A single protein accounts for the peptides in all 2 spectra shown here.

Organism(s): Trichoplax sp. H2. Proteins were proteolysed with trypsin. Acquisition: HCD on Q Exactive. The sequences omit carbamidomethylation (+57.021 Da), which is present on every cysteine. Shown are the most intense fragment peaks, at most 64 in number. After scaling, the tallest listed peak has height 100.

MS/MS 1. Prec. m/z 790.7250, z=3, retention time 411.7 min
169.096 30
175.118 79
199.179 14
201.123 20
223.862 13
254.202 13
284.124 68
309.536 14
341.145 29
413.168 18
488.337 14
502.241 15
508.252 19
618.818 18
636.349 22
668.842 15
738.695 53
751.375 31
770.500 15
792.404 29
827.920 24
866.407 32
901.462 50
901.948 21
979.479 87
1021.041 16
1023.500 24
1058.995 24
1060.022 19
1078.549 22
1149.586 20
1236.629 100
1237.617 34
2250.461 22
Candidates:
1) VGPADEFATFVSAVIDDKAFDR, probability 99%
Ion assignments: internal PA (169.096), y1 (175.118), internal PAD (284.124), internal GPAD (341.145), internal PADE (413.168), y4 (508.252), y11++ (618.818), y5 (636.349), y20+++ (738.695), y6 (751.375), y14++ (792.404), y15++ (827.920), y7 (866.407), y16++ (901.462), y8 (979.479), y18++ (1023.500), y19++ (1058.995), y9 (1078.549), y10 (1149.586), y11 (1236.629)

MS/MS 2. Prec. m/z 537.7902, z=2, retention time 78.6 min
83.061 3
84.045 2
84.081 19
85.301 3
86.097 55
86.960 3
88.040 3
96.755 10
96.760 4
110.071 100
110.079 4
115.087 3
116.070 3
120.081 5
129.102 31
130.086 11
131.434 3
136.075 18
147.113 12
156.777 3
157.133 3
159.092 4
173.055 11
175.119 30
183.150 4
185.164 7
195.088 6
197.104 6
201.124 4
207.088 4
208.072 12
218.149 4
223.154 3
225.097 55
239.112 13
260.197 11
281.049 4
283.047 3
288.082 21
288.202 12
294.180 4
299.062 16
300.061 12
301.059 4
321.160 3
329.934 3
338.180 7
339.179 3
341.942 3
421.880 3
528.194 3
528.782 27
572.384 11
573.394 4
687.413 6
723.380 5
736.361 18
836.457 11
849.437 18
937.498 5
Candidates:
1) HTLNALSYR, probability 95%
Ion assignments: imm. L/I (86.097), imm. H (110.071), imm. Y (136.075), y1 (175.119), internal LS (201.124), b2 (239.112), y2-NH3 (321.160), y2 (338.180), precursor-H2O++ (528.782), y6 (723.380), y7 (836.457), y8 (937.498)

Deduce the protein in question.
Multifunctional fusion protein (TRIADDRAFT_26837, B3S075, Trichoplax adhaerens).

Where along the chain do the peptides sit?
HTLNALSYR (162-170), VGPADEFATFVSAVIDDKAFDR (349-370).

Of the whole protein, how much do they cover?
That is 31 of 535 residues, so 6%.